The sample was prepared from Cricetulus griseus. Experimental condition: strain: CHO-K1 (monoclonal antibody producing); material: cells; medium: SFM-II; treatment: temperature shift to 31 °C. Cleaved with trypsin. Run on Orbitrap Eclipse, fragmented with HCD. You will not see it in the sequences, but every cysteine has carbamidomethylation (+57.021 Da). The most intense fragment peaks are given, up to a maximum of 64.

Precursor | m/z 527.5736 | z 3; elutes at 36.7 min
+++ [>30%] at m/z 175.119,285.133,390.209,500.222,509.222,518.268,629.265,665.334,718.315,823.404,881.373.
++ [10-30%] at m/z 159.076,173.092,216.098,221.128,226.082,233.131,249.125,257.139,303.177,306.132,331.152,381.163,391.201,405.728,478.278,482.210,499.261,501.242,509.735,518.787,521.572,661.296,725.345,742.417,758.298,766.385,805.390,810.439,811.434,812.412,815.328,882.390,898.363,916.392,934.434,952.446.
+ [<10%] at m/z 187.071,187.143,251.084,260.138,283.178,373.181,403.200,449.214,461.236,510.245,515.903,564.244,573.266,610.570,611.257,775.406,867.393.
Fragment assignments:
y4+ 518.27
y3+ 390.21
y5+ 665.33
y1+ 175.12
b5+ 629.27
b4+ 500.22
b2+ 285.13
y7+ 823.40
b4-H2O+ 482.21
y4-NH3+ 501.24
b7+ 815.33
b8-H2O+ 898.36
int. NT 216.10
int. TF 249.13
a2+ 257.14
y8+ 952.45
int. GT 159.08
y7-H2O+ 805.39
y8-H2O+ 934.43
b3-H2O+ 381.16
b5-H2O++ 306.13
int. TF-CO 221.13
precursor-H2O+++ 521.57
y6+ 766.39
y2+ 303.18
b5-H2O+ 611.26
y3-NH3+ 373.18
y7-H2O++ 403.20
int. EG 187.07
Call: HFNTEEGTFQSQR
Posterior probability: 0.99
Modifications: none
Chemical formula: C67H97N21O24
Calculated mass: 1579.7015 Da
Error: -1.6 ppm
Explained intensity: 57%
Protein: WD repeat-containing protein 74 (Wdr74, G3IHN4)
Position in protein: 69-81
Measured neutral mass: 1579.699 Da